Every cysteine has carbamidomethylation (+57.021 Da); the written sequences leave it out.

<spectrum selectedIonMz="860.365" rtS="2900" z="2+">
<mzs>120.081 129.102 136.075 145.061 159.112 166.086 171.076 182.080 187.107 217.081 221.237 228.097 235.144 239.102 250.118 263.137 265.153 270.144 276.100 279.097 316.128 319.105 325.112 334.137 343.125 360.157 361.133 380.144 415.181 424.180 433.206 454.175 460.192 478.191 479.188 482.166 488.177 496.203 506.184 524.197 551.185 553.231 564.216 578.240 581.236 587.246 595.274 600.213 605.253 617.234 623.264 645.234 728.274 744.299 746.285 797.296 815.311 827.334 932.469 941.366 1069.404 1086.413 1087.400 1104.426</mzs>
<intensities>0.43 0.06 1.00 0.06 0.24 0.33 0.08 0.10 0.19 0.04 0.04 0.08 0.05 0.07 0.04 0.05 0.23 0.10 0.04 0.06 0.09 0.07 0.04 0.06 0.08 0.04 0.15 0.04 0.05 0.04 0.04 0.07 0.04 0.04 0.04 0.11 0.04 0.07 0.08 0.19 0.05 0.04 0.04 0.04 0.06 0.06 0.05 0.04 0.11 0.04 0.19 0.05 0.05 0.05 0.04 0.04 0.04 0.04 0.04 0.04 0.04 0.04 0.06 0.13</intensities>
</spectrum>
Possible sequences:
1. GSTDYVGM(ox)NYYTSVF (0.99)
Elemental formula: C77H106N16O27S
Monoisotopic mass: 1718.7134 Da
Share of listed intensity explained: 69%
Backbone bonds with an ion: 8 of 14
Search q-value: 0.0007
Specificity: one end was not made by the enzyme
Order not shown by the fragments: G1-S2, T3-D4, G7-N9, Y11-S13
Assigned peaks: 136.075 = Y immonium | 120.081 = F immonium | 166.086 = y1 | 159.112 = int SV-28 | 265.153 = y2 | 187.107 = int SV | 623.264 = b6 | 524.197 = b5 | 361.133 = b4 | 1104.426 = b10 | 482.166 = int GM(ox)NY | 605.253 = b6-18 | 343.125 = b4-18 | 228.097 = b3-18 | 506.184 = b5-18 | 319.105 = int GM(ox)N | 496.203 = a5 | 1087.400 = b10-17 | 145.061 = b2 | 279.097 = int DY | 235.144 = int YV-28 | 263.137 = int YV | 595.274 = a6 | 380.144 = int TDY | 217.081 = int TD | 1086.413 = b10-18 | 941.366 = b9

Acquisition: The biological source of the sample is Arabidopsis thaliana. Sample details: material: anthers; time: flower stage 12-15; genotype: QQS overexpression (35S:QQS-GFP); extract: anti-GFP immunoprecipitation. Cleaved with trypsin. Spectra were recorded on LTQ using HCD fragmentation.